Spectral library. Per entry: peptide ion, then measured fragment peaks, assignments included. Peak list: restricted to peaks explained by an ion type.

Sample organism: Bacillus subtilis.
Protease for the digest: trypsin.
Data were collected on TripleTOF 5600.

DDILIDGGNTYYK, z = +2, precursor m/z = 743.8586
(203.067,35) "a2+"
(231.064,27) "b2+"
(310.171,47) "y2+"
(316.145,66) "a3+"
(344.140,100) "b3+"
(457.225,23) "b4+"
(473.246,42) "y3+"
(556.279,18) "y4-H2O+"
(802.380,39) "y7+"
(917.409,36) "y8+"
(1030.484,27) "y9+"
(1143.554,17) "y10+"
Est. probability: 0.99

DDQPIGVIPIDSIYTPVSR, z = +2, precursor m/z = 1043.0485
(175.120,13) "y1+"
(183.150,24) "PI-CO internal"
(197.129,6) "PV internal"
(203.066,5) "a2+"
(211.145,16) "PI internal"
(231.061,16) "b2+"
(244.092,3) "DQ internal"
(268.165,21) "PIG internal"
(359.119,12) "b3+"
(367.233,30) "PIGV internal"
(441.247,5) "y4-NH3+"
(456.175,6) "b4+"
(458.272,25) "y4+"
(480.322,5) "PIGVI internal"
(559.322,11) "y5+"
(722.385,6) "y6+"
(922.503,30) "y8+"
(1037.519,5) "y9+"
(1229.657,5) "y11-H2O+"
(1247.664,100) "y11+"
(1360.758,29) "y12+"
(1516.838,15) "y14+"
(1517.850,18) "y14+ M+1"
Est. probability: 0.99